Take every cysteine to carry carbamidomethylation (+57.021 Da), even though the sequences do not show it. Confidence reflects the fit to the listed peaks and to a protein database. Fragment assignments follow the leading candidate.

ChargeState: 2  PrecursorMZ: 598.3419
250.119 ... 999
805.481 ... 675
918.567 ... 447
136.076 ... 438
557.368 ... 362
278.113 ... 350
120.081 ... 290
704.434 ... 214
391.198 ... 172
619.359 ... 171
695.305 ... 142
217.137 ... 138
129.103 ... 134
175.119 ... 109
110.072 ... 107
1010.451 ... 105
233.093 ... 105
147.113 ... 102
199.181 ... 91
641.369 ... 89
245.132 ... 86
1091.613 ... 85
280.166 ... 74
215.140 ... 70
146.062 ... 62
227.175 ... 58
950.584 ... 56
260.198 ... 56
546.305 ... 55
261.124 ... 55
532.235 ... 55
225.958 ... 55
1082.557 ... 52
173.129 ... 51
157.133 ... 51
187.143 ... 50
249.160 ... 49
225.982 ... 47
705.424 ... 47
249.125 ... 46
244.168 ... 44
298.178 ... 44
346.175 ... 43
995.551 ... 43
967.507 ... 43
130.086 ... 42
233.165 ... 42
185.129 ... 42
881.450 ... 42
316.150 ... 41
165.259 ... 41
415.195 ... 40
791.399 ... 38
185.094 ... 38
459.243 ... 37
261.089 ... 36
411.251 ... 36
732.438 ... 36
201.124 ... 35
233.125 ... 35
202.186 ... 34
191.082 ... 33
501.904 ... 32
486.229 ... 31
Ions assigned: y1 +K 147.11, y2 +L 260.20, y5 +PSI 557.37, y6 +F 704.43, y7 +T 805.48, y8 +I 918.57, b2 +NY 278.11, b3 +I 391.20, y1-H2O 129.10, y1-NH3 130.09, b2-NH3 261.09, a2 250.12, int SI-CO 173.13, int PS 185.09, int IT-CO 187.14, int IL-CO 199.18, int SI 201.12, int IT 215.14, int IL 227.18, int TF 249.13, int PSI-H2O 280.17, int PSI 298.18, int TFP 346.18, immonium F 120.08, immonium Y 136.08
Putative IDs: {"NYITFPSILK": "confident"}
Mass error: +3.7 ppm; Explained intensity: 67%; From protein: 15-hydroxyprostaglandin dehydrogenase [NAD(+)] (zgc:56585, A0A2U9B7U9); Residues: 249-258; Species: Scophthalmus maximus; Observed mass: 1194.669 Da

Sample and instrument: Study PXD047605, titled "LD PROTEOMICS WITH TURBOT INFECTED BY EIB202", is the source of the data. Organism(s): Scophthalmus maximus. Sample conditions: material: liver lipid droplets; time: 48 hours post-injection; treatment: PBS injection (control). Digestion protease: trypsin. Recorded with HCD fragmentation (instrument: Q Exactive HF).